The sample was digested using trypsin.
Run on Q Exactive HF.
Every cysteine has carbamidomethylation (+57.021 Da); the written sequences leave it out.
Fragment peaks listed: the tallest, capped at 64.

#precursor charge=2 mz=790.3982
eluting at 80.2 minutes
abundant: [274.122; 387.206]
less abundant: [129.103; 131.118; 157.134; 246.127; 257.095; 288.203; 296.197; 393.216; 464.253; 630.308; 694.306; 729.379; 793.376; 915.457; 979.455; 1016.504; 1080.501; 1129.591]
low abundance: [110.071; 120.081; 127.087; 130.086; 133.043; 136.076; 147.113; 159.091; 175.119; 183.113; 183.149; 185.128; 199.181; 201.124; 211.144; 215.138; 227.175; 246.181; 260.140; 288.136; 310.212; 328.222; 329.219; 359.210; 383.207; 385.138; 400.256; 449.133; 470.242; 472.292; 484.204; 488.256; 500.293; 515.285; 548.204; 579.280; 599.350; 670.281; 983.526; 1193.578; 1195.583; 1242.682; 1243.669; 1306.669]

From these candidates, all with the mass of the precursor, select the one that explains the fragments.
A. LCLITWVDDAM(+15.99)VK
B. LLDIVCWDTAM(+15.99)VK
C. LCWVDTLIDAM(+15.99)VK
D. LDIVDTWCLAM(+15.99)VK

A, i.e. LCLITWVDDAM(+15.99)VK. Tally of matched b and y ions: 14 for A, 5 for B, 7 for C and 4 for D.

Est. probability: 0.99
Peak annotations: y1-H2O 129.103, y1-NH3 130.086, immonium C(cam) 133.043, y1 147.113, immonium W 159.091, int LI-CO 199.181, int IT 215.138, int LI 227.175, a2 246.127, y2 246.181, int TW-CO 260.140, b2 274.122, int TW 288.136, int LIT-H2O 310.212, int LIT 328.222, y3-CH4SO 329.219, a3 359.210, b3 387.206, y3 393.216, y4-CH4SO 400.256, int DDAM(+15.99) 449.133, y4 464.253, a4 472.292, int CLIT 488.256, b4 500.293, y5-CH4SO 515.285, y5 579.280, y6-CH4SO 630.308, y6 694.306, y7-CH4SO 729.379, y7 793.376, y8-CH4SO 915.457, y8 979.455, y9-CH4SO 1016.504, y9 1080.501, y10-CH4SO 1129.591, y10 1193.578, y11 1306.669